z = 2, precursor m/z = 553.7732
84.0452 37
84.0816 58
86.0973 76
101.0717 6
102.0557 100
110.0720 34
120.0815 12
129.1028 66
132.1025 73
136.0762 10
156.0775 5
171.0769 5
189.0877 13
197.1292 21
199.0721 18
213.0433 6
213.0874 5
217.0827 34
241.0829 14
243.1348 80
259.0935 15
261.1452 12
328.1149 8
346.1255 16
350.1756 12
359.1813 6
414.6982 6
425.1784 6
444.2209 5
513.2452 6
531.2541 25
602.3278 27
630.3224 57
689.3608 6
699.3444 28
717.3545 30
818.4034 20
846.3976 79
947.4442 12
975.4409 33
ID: REASSVSEEL
Certainty: near certain
Not ruled out: none
PTMs: none; Elemental formula: C44H75N13O20; Calculated mass: 1105.5251 Da; Precursor mass error: +6.1 ppm; Share of listed intensity explained: 78%; Backbone bonds with an ion: 6 of 9; Protein match: Alpha-ketoglutarate-dependent dioxygenase FTO (FTO, Q9C0B1); Residues: 52-61; Protein's organism: Homo sapiens; Neutral mass: 1105.532 Da; Stretches of unproven order: R1-S4
Peak assignments:
y1	132.1025
y2	261.1452
b4	444.2209
b5	531.2541
b6	630.3224
b7	717.3545
b7++	359.1813
b8	846.3976
b9	975.4409
y2-H2O	243.1348
b5-H2O	513.2452
b7-H2O	699.3444
b7-H2O++	350.1756
b8-H2O++	414.6982
a6	602.3278
a7	689.3608
a8	818.4034
a9	947.4442
SE-CO internal	189.0877
SE-H2O internal	199.0721
SE internal	217.0827
EE-H2O internal	241.0829
EE internal	259.0935
SEE-H2O internal	328.1149
SEE internal	346.1255
E-H2O immonium	84.0452
L/I immonium	86.0973
E immonium	102.0557

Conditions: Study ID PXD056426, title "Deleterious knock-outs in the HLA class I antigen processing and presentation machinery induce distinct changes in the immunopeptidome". The sample was sourced from Homo sapiens. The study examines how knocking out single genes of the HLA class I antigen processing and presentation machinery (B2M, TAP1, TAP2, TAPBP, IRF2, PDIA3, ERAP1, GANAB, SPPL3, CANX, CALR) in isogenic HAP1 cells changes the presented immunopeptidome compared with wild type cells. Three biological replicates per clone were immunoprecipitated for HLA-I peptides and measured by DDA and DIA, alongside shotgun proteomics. The sample: strain: HAP1; material: cultured cells; extract: HLA class I immunopeptides (W6/32 immunoprecipitation). The analysis was done without digesting the sample with a protease. The instrument in this experiment was Q Exactive HF; ions were fragmented by HCD.